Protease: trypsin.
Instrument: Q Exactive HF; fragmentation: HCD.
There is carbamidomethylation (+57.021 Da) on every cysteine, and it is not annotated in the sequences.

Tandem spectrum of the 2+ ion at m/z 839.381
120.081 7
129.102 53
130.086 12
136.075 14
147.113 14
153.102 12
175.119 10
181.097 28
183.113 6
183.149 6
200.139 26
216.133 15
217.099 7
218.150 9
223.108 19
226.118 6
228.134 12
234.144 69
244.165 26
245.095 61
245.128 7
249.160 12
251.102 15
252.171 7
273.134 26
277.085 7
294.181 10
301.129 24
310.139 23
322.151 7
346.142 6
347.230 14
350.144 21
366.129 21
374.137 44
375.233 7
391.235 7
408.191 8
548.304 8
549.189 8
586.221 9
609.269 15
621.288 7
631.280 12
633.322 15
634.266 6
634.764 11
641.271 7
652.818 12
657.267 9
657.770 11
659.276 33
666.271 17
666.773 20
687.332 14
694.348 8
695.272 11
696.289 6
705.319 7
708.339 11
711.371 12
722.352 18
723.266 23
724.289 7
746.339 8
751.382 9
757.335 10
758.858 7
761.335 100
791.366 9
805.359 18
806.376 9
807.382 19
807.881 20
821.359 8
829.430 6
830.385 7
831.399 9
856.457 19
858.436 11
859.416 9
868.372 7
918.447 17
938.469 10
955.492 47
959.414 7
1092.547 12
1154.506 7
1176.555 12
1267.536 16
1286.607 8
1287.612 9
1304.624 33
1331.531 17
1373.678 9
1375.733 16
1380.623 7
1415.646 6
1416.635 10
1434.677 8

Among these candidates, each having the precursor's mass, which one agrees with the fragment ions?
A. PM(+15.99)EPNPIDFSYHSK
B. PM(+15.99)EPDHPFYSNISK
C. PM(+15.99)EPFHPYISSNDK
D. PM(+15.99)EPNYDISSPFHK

Chosen: B (PM(+15.99)EPDHPFYSNISK).

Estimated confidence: 90%
Alternative assignments: P(+15.99)MEPDHPFYSNISK (prob. 5%)
Peak assignments (best match): 120.081 -> immonium F, 129.102 -> y1-H2O, 130.086 -> y1-NH3, 136.075 -> immonium Y, 147.113 -> y1, 181.097 -> b2-CH4SO, 216.133 -> y2-H2O, 217.099 -> a2, 234.144 -> y2, 245.095 -> b2, 310.139 -> b3-CH4SO, 346.142 -> a3, 347.230 -> y3, 350.144 -> int PDH, 374.137 -> b3, 408.191 -> int PFY, 548.304 -> y5, 586.221 -> b5, 609.269 -> int PFYSN, 652.818 -> y11²⁺, 657.267 -> b11-H2O²⁺, 657.770 -> b11-H2O²⁺ isotope, 659.276 -> b6-CH4SO, 666.271 -> b11²⁺, 666.773 -> b11²⁺ isotope, 694.348 -> y6-NH3, 708.339 -> y12-H2O²⁺, 711.371 -> y6, 722.352 -> int PFYSNI, 723.266 -> b6, 757.335 -> b13-H2O²⁺, 807.382 -> precursor-CH4SO²⁺, 807.881 -> precursor-CH4SO²⁺ isotope, 830.385 -> precursor-H2O²⁺, 858.436 -> y7, 938.469 -> y8-NH3, 955.492 -> y8, 1092.547 -> y9, 1267.536 -> b11-CH4SO, 1286.607 -> y11-H2O, 1287.612 -> y11-NH3, 1304.624 -> y11, 1331.531 -> b11, 1380.623 -> b12-CH4SO, 1415.646 -> y12-H2O, 1416.635 -> y12-NH3